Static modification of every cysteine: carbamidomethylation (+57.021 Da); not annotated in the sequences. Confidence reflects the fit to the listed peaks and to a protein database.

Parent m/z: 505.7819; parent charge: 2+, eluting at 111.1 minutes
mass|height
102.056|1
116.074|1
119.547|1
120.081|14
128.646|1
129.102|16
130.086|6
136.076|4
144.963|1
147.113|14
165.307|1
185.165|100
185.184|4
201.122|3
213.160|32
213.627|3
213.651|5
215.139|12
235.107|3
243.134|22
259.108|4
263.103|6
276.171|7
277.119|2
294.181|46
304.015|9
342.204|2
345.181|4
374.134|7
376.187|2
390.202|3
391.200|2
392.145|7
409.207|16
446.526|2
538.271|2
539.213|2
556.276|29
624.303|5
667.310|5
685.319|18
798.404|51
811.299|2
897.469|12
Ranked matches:
1) LVLEFDFK, 99%
Formula: C50H75N9O13
Theoretical neutral mass: 1009.5484 Da
Error: +0.8 ppm
Backbone bonds with an ion: 7 of 7
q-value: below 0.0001
Species: Helicobacter cinaedi
Precursor neutral mass: 1009.549 Da
Residues the ladder does not order: none
Peak assignments:
y1 +K	147.113
y2 +F	294.181
y3 +D	409.207
y4 +F	556.276
y5 +E	685.319
y6 +L	798.404
y7 +V	897.469
b2 +LV	213.160
y1-H2O	129.102
y1-NH3	130.086
y2-H2O	276.171
y3-H2O	391.200
y4-H2O	538.271
y5-H2O	667.310
a2	185.165
int(LE-CO)	215.139
int(FD-CO)	235.107
int(LE)	243.134
int(EF-H2O)	259.108
int(FD)	263.103
int(EF)	277.119
int(VLE)	342.204
int(EFD-H2O)	374.134
int(LEF)	390.202
int(EFD)	392.145
int(EFDF)	539.213
imm E	102.056
imm F	120.081

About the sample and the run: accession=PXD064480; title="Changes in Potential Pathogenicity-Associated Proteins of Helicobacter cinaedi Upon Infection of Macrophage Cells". The specimen is from Helicobacter cinaedi CCUG 18818 = ATCC BAA-847. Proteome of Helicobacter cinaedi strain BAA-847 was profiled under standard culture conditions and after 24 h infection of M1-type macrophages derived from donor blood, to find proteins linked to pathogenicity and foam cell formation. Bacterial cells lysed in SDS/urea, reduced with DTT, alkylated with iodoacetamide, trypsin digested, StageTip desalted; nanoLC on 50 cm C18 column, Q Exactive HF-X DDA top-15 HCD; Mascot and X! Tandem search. Conditions of this sample: strain: ATCC BAA-847. Proteins were proteolysed with trypsin.